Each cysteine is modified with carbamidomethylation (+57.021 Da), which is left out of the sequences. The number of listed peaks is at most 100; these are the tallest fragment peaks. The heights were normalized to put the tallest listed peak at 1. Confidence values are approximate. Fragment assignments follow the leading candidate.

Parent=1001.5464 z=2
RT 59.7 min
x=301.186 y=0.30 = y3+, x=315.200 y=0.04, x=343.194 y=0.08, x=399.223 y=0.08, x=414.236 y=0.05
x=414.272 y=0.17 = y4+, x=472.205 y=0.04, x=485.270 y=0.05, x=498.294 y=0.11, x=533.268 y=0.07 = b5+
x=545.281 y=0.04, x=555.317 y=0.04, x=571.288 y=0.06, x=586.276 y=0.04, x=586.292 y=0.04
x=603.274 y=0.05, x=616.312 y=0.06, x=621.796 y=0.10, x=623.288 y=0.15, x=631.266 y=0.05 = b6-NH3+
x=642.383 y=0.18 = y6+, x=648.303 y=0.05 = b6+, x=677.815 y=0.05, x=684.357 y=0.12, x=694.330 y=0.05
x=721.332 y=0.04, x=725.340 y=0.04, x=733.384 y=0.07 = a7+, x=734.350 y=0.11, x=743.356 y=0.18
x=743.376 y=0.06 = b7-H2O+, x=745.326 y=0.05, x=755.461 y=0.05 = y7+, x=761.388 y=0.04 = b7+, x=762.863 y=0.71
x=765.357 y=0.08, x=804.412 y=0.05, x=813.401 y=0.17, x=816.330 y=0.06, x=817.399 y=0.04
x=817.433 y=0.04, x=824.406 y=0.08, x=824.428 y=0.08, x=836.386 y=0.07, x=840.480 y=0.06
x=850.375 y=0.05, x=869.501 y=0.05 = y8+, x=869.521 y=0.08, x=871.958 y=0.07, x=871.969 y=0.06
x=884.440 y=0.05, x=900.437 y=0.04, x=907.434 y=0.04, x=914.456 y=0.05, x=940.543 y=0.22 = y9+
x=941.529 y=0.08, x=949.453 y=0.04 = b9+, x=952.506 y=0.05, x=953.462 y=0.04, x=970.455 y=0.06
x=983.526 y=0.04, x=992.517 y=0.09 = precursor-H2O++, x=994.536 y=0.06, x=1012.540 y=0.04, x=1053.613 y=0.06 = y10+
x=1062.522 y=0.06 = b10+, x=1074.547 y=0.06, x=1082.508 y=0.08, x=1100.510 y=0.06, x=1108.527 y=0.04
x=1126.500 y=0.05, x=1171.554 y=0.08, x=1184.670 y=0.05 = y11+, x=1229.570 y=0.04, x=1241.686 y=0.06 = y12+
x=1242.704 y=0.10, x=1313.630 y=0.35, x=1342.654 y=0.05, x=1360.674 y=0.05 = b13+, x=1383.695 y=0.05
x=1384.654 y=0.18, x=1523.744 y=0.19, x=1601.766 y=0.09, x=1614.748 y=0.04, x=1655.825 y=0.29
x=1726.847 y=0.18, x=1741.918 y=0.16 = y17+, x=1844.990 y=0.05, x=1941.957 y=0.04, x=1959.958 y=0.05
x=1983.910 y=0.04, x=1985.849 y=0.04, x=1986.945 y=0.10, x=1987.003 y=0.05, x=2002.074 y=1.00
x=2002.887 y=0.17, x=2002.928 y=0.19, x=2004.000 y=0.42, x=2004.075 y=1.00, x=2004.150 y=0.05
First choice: IFTGNDLGMLANIEVIPGK [about even, 50%]; alternatively IFTGNDLGMLANIEVLPGK [about even, 50%]
Mass alone cannot separate the I and L versions.
Neutral mass: 2001.078 Da

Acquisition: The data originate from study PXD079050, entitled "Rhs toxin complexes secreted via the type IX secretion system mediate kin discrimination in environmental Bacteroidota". Species: Chryseobacterium nematophagum. The digesting enzyme was trypsin. The instrument was timsTOF HT.